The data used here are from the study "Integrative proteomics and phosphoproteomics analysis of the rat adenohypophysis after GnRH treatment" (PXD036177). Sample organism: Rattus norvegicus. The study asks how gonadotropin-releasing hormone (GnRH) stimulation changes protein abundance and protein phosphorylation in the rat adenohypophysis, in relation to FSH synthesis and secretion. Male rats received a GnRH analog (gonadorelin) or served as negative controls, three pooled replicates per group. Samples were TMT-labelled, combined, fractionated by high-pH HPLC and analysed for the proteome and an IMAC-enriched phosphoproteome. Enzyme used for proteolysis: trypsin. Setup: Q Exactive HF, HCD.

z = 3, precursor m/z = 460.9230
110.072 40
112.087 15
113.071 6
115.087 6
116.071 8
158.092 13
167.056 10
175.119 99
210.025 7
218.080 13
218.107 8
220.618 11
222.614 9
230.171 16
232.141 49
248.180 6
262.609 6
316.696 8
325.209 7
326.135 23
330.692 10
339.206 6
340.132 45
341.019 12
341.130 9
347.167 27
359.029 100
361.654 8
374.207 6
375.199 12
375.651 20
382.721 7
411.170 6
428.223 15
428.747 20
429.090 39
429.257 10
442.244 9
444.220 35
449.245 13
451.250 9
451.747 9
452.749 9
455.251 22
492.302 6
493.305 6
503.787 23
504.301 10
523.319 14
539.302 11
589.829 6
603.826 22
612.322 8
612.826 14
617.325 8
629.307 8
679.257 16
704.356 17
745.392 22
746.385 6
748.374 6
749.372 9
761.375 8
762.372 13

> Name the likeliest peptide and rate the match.
(tmt)-RPGHSLEAER (99%)

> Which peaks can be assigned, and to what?
* 175.119 = y1
* 110.072 = Imm-H
* 503.787 = b7(2+)
* 455.251 = precursor-17(3+)
* 603.826 = b9(2+)
* 704.356 = y6
* 230.171 = cleaved tag
* 112.087 = Imm-R-17
* 523.319 = b3-17
* 158.092 = y1-17
* 375.199 = y3
* 539.302 = b8(2+)
* 330.692 = b4-17(2+)
* 617.325 = y5
* 382.721 = b5(2+)
* 374.207 = b5-17(2+)
* 339.206 = b4(2+)